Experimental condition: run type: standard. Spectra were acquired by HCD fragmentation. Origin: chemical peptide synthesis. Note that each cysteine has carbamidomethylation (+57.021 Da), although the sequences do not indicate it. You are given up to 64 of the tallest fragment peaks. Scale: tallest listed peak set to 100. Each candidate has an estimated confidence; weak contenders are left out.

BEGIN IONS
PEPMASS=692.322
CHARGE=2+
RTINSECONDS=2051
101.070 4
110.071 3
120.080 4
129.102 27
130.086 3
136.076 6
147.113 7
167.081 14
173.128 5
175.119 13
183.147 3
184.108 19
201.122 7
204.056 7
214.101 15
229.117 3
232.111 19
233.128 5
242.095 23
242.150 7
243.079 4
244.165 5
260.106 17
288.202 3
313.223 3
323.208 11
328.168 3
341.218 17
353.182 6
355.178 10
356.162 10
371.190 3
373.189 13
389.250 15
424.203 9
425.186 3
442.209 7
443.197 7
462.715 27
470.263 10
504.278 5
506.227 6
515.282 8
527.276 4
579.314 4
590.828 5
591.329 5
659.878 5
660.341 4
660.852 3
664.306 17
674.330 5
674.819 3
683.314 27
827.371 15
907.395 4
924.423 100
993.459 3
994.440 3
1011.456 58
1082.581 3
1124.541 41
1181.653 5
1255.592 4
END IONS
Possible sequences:
* QMLSPYCDTLR [99%]
Calculated monoisotopic mass: 1382.6323 Da
Annotation:
m/z 175.119: y1 +R
m/z 288.202: y2 +L
m/z 389.250: y3 +T
m/z 504.278: y4 +D
m/z 664.306: y5 +C
m/z 827.371: y6 +Y
m/z 924.423: y7 +P
m/z 462.715: y7++
m/z 1011.456: y8 +S
m/z 506.227: y8++
m/z 1124.541: y9 +L
m/z 260.106: b2 +QM
m/z 373.189: b3 +L
m/z 907.395: y7-NH3
m/z 242.095: b2-H2O
m/z 243.079: b2-NH3
m/z 355.178: b3-H2O
m/z 356.162: b3-NH3
m/z 442.209: b4-H2O
m/z 443.197: b4-NH3
m/z 101.070: a1
m/z 232.111: a2
m/z 683.314: parent-H2O++
m/z 173.128: int LS-CO
m/z 201.122: int LS
m/z 136.076: Imm-Y